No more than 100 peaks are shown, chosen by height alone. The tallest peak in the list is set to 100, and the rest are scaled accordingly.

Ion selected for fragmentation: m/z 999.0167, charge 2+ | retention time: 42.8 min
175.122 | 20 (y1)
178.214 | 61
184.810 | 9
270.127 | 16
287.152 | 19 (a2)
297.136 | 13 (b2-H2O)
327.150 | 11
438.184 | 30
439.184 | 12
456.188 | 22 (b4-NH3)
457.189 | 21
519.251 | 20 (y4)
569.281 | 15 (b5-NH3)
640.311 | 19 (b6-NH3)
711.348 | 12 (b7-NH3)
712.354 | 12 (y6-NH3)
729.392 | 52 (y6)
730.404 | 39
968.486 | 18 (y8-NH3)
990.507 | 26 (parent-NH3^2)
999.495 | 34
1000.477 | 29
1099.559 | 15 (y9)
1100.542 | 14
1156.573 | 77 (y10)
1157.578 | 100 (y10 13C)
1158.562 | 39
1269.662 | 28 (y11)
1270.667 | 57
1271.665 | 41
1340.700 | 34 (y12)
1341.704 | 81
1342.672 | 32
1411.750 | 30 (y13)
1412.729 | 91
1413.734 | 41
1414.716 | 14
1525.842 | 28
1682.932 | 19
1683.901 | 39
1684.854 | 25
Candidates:
* QWGTLAALGNQQPITNER	0.90
Modifications: none
Molecular formula: C86H137N27O28
Monoisotopic mass: 1996.0126 Da
Backbone bonds with an ion: 8 of 17
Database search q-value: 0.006
Protein match: Uncharacterized protein (I4F81_009612, A0ACC3CB70)
Residues: 113-130

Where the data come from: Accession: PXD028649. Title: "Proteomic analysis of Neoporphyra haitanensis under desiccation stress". The material is from Pyropia haitanensis. The study asks how the intertidal red alga Neoporphyra haitanensis responds at the protein level to desiccation and rehydration cycling. Thalli were air-dried to set relative water contents and then rehydrated. These runs compare fully hydrated thalli with thalli dried to 5% relative water content, using label-free proteomics. Recorded for this sample: material: thalli; treatment: hydrated (control). The protease used was trypsin. Fragmentation by HCD; spectra measured on Orbitrap Fusion Lumos.